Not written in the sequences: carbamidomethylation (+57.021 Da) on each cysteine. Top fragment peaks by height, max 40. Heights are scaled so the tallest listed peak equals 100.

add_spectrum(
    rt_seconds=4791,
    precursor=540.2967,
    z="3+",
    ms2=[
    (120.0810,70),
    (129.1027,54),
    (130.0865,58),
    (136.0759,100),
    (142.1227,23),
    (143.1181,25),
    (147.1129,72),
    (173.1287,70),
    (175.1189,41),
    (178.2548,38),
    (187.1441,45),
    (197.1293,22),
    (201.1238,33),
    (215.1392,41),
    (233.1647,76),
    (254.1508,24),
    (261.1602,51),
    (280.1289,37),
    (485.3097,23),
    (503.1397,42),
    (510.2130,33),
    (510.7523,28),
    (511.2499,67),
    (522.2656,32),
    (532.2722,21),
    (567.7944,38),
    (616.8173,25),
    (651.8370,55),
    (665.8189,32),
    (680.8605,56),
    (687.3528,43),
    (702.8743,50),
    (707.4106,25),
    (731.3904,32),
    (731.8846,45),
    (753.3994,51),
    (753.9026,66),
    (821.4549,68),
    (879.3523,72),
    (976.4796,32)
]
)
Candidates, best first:
- LTGTIIPTADLPAAVK and a calcium ion in place of two protons (+37.947 Da), position not fixed by the fragments (possible, 40%)
- other (possible, 60%)
Peak assignments:
147.1129 → y1
753.9026 → y15^2+ M+1
130.0865 → y1-17
129.1027 → y1-18
753.3994 → y15^2+
702.8743 → y14^2+
187.1441 → a2
215.1392 → b2
510.7523 → y10^2+
254.1508 → b3-18
485.3097 → y5
197.1293 → b2-18

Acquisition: Material from Moorella thermoacetica ATCC 39073 was analysed. Conditions of this sample: strain: ATCC 39073. Protease: trypsin. Run on Orbitrap Fusion Lumos, fragmented with HCD.